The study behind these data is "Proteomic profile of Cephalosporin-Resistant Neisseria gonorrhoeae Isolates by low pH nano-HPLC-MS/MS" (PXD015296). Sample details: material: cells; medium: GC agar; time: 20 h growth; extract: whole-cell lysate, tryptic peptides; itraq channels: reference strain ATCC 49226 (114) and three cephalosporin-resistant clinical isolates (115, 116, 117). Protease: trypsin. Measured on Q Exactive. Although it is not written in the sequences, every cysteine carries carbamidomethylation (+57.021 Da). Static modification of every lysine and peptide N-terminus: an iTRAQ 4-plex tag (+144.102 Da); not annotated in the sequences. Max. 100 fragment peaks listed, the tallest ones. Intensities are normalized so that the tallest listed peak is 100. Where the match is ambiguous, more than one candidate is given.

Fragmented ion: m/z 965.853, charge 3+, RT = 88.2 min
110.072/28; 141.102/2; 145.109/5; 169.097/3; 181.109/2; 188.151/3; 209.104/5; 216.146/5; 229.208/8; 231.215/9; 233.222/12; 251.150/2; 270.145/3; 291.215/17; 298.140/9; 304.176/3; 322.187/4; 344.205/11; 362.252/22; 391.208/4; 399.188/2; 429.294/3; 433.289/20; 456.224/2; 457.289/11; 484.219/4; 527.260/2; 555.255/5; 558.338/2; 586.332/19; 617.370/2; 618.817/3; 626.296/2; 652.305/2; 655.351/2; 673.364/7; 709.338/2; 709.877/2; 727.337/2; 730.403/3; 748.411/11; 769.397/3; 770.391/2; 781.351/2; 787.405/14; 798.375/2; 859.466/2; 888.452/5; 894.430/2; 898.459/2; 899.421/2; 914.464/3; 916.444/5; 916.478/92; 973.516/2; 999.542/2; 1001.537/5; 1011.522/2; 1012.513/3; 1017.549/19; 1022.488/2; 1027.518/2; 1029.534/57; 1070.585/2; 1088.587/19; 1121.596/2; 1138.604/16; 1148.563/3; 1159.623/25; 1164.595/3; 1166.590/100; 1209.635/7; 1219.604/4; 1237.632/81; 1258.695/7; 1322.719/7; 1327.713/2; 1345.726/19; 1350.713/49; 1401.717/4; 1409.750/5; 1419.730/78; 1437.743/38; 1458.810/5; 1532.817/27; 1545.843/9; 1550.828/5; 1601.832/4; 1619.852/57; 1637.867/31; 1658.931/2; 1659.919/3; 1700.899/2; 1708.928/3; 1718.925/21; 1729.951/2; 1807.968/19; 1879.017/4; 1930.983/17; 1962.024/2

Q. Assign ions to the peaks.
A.
291.215  y1
362.252  y2
433.289  y3
748.411  y5
1017.549  y8
1088.587  y9
1159.623  y10
1258.695  y11
1345.726  y12
1458.810  y13
1545.843  y14
1658.931  y15
1729.951  y16
216.146  b1
344.205  b2
457.289  b3
586.332  b4
673.364  b5
787.405  b6
916.444  b7
1029.534  b8
1166.590  b9
1237.632  b10
1350.713  b11
1437.743  b12
1550.828  b13
1637.867  b14
1807.968  b16
1879.017  b17
730.403  y5-H2O
999.542  y8-H2O
1070.585  y9-H2O
1327.713  y12-H2O
655.351  b5-H2O
769.397  b6-H2O
899.421  b7-NH3
1011.522  b8-H2O
1012.513  b8-NH3
1419.730  b12-H2O
1532.817  b13-H2O
1619.852  b14-H2O
1718.925  b15-H2O
188.151  a1
429.294  a3
558.338  a4
888.452  a7
1001.537  a8
1138.604  a9
1209.635  a10
1322.719  a11
1409.750  a12
141.102  int. PA-CO
169.097  int. PA
181.109  int. HA-CO
209.104  int. HA
251.150  int. LH
270.145  int. ATP
298.140  int. PAE
322.187  int. LHA
399.188  int. TPAE
484.219  int. PAEW
555.255  int. PAEWA
626.296  int. PAEWAA
110.072  imm(H)
145.109  cleaved tag

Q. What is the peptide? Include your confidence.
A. AQLESNELHALSISVAATPAEWAAK
Match confidence: secure
Close rivals: none

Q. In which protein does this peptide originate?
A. BolA family transcriptional regulator (yrbA, A0A1D3IX19), residues 56 to 80.

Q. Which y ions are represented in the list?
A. y1, y2, y3, y5, y8, y9, y10, y11, y12, y13, y14, y15 and y16.